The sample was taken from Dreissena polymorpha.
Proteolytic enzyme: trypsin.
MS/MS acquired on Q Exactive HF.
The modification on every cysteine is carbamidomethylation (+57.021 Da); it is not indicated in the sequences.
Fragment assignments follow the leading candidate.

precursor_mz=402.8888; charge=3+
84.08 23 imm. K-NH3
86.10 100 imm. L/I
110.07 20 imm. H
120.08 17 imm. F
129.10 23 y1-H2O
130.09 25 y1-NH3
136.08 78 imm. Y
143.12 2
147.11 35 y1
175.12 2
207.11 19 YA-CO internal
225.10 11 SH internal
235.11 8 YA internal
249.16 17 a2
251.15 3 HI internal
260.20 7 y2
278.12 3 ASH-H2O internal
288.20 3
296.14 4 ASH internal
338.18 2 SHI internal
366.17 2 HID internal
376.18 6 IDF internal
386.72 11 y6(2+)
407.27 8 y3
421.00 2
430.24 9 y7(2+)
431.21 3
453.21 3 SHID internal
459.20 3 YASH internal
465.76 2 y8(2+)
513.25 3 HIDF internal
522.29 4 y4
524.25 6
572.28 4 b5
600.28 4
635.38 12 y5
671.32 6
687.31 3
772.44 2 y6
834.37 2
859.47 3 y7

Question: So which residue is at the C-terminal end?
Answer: Lysine, i.e. K.

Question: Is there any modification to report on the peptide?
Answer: No.

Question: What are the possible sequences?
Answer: LYASHIDFIK
P(correct): 99%

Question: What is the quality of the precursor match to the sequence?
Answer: The calculated m/z equals 402.8888; accordingly, the error equals +0.1 ppm.